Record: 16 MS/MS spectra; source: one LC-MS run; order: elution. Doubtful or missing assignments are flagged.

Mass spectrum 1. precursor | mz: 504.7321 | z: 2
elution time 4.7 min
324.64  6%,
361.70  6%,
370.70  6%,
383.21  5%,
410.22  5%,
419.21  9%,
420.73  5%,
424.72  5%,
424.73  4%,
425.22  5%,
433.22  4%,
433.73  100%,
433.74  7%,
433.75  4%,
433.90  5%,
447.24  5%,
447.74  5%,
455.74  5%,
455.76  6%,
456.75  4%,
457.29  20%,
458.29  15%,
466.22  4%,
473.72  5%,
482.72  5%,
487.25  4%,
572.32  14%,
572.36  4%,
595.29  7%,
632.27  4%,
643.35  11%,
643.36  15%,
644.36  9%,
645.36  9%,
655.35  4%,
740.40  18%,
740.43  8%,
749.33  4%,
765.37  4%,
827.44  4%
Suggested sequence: TS[+79.9663]PADGKPR - low / T[+79.9663]SPADGKPR - very low
The site of the modification is ambiguous.
Assigned peaks (best match): 361.70 is y7-H2O++; 370.70 is y7++; 455.74 is parent-H3PO4++; 457.29 is y4; 643.35 is y6; 740.40 is y7

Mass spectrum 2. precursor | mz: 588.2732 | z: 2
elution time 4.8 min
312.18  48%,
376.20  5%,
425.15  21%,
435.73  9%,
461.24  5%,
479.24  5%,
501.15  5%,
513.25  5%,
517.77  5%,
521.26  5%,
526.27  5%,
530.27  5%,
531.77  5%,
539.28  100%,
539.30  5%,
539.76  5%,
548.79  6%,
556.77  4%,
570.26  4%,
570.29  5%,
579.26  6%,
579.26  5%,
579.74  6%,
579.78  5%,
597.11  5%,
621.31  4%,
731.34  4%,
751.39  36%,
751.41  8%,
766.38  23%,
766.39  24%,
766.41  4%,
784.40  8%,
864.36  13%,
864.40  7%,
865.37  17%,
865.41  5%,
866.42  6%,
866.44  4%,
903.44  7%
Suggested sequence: SRT[+79.9663]PVQDHR - medium / S[+79.9663]RTPVQDHR - very low
The site of the modification is ambiguous.
Assigned peaks (best match): 312.18 is y2; 376.20 is y6++; 425.15 is b3; 539.28 is parent-H3PO4++; 579.26 is parent-H2O++; 751.39 is y6; 766.39 is b7-H3PO4; 864.36 is b7; 903.44 is b8-H3PO4

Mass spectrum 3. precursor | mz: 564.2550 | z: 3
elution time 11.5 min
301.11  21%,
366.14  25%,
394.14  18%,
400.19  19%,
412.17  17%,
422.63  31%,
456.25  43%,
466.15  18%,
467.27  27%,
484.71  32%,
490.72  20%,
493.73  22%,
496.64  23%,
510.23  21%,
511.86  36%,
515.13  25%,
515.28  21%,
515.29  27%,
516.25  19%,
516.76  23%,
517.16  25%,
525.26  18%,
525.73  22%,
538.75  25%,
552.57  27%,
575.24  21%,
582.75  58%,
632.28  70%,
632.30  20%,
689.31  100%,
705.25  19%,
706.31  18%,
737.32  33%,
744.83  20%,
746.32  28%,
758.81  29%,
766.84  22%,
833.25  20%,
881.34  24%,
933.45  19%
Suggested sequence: ANQNVNAVHSHY[+79.9663]TR - fairly high
Molecular formula: C67H104N25O25P
Residues the ladder does not order: A1-Q3, A7-T13
Assigned peaks: 510.23 is b5-NH3; 525.73 is y8++; 582.75 is y9++; 632.28 is y10++; 689.31 is y11++; 744.83 is y12-NH3++; 758.81 is b13++

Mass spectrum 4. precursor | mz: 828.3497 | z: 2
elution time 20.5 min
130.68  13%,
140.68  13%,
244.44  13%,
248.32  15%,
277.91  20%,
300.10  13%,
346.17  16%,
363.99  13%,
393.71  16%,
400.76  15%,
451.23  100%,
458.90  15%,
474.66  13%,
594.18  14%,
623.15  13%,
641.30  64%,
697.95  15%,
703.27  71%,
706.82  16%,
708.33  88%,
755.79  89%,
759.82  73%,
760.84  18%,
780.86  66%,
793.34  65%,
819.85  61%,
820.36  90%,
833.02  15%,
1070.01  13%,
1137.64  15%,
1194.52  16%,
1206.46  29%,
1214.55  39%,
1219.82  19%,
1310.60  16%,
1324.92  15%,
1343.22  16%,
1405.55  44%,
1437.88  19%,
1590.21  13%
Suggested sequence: HLAEHS[+79.9663]PYYEAMK - medium / HLAEHSPY[+79.9663]YEAMK - very low / HLAEHSPYY[+79.9663]EAMK - very low
The site of the modification is ambiguous.
Assigned peaks (best match): 451.23 is b4; 641.30 is y5; 759.82 is y12++; 1405.55 is y11

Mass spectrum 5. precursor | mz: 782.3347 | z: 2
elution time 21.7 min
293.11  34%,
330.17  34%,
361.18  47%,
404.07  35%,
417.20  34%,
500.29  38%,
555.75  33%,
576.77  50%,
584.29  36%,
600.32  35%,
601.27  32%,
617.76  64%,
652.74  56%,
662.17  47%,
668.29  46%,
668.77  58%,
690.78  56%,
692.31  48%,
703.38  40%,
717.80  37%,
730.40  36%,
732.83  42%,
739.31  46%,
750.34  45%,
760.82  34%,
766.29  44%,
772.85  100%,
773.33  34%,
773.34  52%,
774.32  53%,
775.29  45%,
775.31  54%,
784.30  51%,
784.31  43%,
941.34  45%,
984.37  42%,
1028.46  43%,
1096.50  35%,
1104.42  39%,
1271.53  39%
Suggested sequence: IDTMGTY[+79.9663]HGM[+15.9949]TLK - medium / IDTM[+15.9949]GTY[+79.9663]HGMTLK - very low / IDTMGT[+79.9663]YHGM[+15.9949]TLK - very low
The site of the modification is ambiguous.
Assigned peaks (best match): 330.17 is b3; 601.27 is b6-H2O; 617.76 is y10++; 652.74 is b11++; 668.29 is y11++; 750.34 is parent-CH4SO++; 773.33 is parent-H2O++

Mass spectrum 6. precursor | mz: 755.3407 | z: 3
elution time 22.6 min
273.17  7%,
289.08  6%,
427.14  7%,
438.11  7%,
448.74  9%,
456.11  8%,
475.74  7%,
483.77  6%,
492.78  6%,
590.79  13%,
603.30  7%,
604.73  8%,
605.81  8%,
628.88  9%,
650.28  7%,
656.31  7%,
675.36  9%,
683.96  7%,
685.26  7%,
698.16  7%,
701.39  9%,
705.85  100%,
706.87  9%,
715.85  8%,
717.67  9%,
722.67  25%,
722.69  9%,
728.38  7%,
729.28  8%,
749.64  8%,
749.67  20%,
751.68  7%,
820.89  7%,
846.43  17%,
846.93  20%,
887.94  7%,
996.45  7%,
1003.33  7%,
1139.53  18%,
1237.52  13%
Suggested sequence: TNSSDSERS[+79.9663]PDLGHSTQIPR - very low / TNSS[+79.9663]DSERSPDLGHSTQIPR - very low / TNS[+79.9663]SDSERSPDLGHSTQIPR - very low / T[+79.9663]NSSDSERSPDLGHSTQIPR - very low
The site of the modification is ambiguous.
Assigned peaks (best match): 685.26 is b12++; 701.39 is y6; 722.67 is parent-H3PO4+++; 749.67 is parent-NH3+++; 996.45 is b19-H3PO4++

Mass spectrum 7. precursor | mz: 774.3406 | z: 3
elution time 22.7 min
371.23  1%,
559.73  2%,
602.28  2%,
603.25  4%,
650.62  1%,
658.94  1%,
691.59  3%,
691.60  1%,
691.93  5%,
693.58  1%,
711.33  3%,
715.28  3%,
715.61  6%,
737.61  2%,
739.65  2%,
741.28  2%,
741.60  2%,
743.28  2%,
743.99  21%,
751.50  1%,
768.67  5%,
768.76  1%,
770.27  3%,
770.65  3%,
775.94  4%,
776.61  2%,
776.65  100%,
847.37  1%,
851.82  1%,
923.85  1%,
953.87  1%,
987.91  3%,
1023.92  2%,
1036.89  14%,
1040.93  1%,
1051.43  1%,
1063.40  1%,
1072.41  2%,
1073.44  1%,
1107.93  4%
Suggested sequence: LKEESRDEESPY[+79.9663]ATSLYHS - very low / LKEESRDEESPYATSLY[+79.9663]HS - very low / LKEESRDEESPYATS[+79.9663]LYHS - very low
The site of the modification is ambiguous.
Assigned peaks (best match): 371.23 is b3; 559.73 is y9++; 602.28 is b10++; 603.25 is y10++; 768.67 is parent-NH3+++

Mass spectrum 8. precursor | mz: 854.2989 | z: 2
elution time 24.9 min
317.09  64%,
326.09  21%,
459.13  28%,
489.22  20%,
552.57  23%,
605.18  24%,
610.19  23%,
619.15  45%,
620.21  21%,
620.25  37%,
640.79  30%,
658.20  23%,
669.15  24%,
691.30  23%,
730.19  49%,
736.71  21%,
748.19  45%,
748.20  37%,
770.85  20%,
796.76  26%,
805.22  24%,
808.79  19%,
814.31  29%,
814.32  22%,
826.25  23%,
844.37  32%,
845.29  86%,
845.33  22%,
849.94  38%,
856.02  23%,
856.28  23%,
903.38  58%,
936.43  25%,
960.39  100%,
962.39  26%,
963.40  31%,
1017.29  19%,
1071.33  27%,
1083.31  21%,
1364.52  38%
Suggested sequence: TY[+79.9663]GGC[+57.0215]EGPDAMY[+79.9663]VK - fairly high
Molecular formula: C66H100N16O29P2S2
Residues the ladder does not order: T1-G4, P8-D9, Y12-K14
Assigned peaks: 317.09 is a2; 459.13 is b4; 489.22 is y3; 619.15 is b5; 620.25 is y4; 730.19 is b6-H2O; 748.20 is b6; 805.22 is b7; 845.29 is parent-H2O++; 903.38 is y7; 960.39 is y8; 1017.29 is b9

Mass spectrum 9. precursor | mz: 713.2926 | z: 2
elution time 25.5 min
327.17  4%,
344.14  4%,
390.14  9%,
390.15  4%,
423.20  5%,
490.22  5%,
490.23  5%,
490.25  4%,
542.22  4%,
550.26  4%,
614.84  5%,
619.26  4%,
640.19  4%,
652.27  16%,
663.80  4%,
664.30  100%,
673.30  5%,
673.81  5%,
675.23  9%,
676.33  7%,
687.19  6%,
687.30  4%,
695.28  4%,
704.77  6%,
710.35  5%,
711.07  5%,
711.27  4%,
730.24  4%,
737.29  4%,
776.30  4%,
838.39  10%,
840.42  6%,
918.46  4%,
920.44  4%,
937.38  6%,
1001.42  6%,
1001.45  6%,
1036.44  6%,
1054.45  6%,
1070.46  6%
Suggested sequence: KES[+79.9663]YSVYVY[+79.9663]K - fairly high
Molecular formula: C60H90N12O24P2
Residues the ladder does not order: K1-S3, Y9-K10
Assigned peaks: 327.17 is b3-H3PO4; 390.14 is y2; 490.23 is b4-H3PO4; 652.27 is y4; 664.30 is parent-H3PO4++; 675.23 is b5; 676.33 is b6-H3PO4; 704.77 is parent-NH3++; 838.39 is y6; 937.38 is b7; 1001.45 is y7; 1036.44 is b8; 1070.46 is y8-H3PO4

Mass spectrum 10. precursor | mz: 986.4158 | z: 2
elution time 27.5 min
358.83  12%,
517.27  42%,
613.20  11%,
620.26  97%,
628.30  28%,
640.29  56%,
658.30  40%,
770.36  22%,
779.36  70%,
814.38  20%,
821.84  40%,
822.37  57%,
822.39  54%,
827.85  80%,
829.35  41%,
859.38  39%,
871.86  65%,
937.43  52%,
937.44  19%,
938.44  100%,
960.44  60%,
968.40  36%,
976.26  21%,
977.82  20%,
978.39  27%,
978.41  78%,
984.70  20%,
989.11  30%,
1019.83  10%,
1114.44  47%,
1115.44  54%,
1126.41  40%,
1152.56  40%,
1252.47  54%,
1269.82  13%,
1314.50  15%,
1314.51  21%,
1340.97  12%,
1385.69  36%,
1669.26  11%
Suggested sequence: TESPATAAETAS[+79.9663]EELDNR - medium / TESPATAAET[+79.9663]ASEELDNR - very low
The site of the modification is ambiguous.
Assigned peaks (best match): 517.27 is y4; 628.30 is y5-H2O; 640.29 is b7-H2O; 658.30 is b7; 822.39 is y16-H3PO4++; 827.85 is y15++; 937.43 is parent-H3PO4++; 1114.44 is y9; 1115.44 is y9 iso1; 1314.51 is y11

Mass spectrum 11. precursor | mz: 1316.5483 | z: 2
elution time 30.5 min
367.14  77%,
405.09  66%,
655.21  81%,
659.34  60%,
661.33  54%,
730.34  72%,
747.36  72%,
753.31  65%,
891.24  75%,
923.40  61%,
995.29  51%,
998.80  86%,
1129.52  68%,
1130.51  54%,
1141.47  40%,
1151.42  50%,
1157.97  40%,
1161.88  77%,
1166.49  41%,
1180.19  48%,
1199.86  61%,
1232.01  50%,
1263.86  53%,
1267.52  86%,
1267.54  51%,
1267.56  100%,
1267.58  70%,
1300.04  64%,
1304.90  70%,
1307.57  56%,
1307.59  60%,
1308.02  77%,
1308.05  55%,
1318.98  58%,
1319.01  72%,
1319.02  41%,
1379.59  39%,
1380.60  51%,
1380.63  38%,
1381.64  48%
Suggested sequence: GLNTSQESDDDILDESSS[+79.9663]PEGTQK - very low / GLNTSQESDDDILDES[+79.9663]SSPEGTQK - very low / GLNTSQESDDDILDESS[+79.9663]SPEGTQK - very low
The site of the modification is ambiguous.
Assigned peaks (best match): 659.34 is y6; 730.34 is b7; 1267.56 is parent-H3PO4++; 1308.02 is parent-NH3++

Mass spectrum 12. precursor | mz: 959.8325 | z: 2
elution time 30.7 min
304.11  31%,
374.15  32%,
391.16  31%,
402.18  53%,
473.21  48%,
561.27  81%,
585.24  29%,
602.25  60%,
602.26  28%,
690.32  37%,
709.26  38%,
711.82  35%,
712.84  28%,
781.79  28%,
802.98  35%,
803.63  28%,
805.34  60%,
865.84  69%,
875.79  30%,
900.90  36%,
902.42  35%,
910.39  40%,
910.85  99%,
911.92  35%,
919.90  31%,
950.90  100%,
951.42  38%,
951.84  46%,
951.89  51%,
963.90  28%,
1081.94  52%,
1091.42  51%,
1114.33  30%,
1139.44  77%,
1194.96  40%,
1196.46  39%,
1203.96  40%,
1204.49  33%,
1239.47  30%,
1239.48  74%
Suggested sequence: GLFQDEDSC[+57.0215]S[+79.9663]DC[+57.0215]SYR - medium / GLFQDEDS[+79.9663]C[+57.0215]SDC[+57.0215]SYR - very low
The site of the modification is ambiguous.
Assigned peaks (best match): 561.27 is b5; 585.24 is y4; 690.32 is b6; 805.34 is b7; 910.85 is parent-H3PO4++; 1114.33 is y8

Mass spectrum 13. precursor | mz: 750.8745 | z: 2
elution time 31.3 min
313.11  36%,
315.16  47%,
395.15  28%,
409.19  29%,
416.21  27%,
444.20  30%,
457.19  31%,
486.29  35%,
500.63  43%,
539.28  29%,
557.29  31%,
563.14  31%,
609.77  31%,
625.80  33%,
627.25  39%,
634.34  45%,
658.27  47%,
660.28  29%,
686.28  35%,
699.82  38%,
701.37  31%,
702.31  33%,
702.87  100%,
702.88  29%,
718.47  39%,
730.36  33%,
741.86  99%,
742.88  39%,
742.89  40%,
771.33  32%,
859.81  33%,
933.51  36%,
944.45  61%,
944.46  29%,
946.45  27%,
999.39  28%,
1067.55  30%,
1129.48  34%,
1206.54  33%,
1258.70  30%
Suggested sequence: ENSLLY[+79.9663]SEIPKK - fairly high
Molecular formula: C64H106N15O24P
Residues the ladder does not order: E1-L4, Y6-I9, P10-K12
Assigned peaks: 313.11 is b3-H2O; 444.20 is b4; 539.28 is b5-H2O; 557.29 is b5; 741.86 is parent-H2O++; 944.45 is y7; 1129.48 is b9

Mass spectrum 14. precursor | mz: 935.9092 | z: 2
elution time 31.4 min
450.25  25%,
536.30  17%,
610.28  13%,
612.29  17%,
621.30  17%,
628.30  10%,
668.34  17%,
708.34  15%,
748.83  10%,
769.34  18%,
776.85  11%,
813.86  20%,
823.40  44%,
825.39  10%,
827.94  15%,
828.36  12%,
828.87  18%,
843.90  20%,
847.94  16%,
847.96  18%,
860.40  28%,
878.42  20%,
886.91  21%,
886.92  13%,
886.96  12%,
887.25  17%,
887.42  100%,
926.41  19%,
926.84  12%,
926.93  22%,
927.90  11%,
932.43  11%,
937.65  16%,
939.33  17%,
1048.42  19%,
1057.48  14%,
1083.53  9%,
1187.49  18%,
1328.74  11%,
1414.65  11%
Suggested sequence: SESAPTLHPYS[+79.9663]PLS[+79.9663]PK - medium / SESAPTLHPY[+79.9663]SPLS[+79.9663]PK - very low
The site of the modification is ambiguous.
Assigned peaks (best match): 621.30 is y5; 668.34 is b7-H2O; 748.83 is y12++; 813.86 is b15-H3PO4++; 823.40 is b8; 886.92 is parent-H3PO4++; 1048.42 is y8; 1083.53 is b10

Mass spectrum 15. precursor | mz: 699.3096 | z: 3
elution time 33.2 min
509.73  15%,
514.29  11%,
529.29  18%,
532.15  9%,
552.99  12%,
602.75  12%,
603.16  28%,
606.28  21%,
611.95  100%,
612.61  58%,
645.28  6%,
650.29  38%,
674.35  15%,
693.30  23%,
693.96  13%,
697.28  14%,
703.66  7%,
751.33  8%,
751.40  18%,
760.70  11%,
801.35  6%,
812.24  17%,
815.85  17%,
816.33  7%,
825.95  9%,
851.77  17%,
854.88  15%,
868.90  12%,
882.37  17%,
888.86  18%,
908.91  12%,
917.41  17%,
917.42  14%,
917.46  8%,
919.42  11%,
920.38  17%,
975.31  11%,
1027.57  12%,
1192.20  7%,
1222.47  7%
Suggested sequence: FDPY[+79.9663]EHEALFHTPVEGK - fairly high
Molecular formula: C94H131N22O31P
Residues the ladder does not order: Y4-A8, L9-T12, P13-V14, E15-K17
Assigned peaks: 514.29 is y9++; 529.29 is y5; 611.95 is y15+++; 650.29 is y16+++; 674.35 is y12-NH3++; 693.30 is parent-H2O+++; 868.90 is y14++; 882.37 is b14++; 908.91 is y15-NH3++; 917.41 is y15++; 1027.57 is y9

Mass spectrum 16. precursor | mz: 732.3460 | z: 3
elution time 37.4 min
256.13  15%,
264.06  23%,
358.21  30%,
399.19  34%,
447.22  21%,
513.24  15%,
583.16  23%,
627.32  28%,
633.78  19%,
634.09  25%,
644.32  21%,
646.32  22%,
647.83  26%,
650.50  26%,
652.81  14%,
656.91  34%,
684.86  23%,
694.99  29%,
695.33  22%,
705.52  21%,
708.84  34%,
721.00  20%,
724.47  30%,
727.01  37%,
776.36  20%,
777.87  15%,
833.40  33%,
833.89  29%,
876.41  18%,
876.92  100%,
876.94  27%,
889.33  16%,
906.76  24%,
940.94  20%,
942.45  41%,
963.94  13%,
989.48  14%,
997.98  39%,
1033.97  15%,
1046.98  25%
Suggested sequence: NSLESISSIDRELS[+79.9663]PEGPGK - low
Assigned peaks: 358.21 is y4; 513.24 is b5-H2O; 644.32 is b6; 776.36 is y14++; 876.41 is y16++; 940.94 is y17++

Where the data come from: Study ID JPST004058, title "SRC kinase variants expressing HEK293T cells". Taxonomy: Homo sapiens. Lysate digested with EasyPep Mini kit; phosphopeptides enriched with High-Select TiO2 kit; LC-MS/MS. Sample conditions: strain: HEK293T; material: cell lysate; extract: TiO2 phosphopeptide enrichment. The peptides come from proteins digested with trypsin.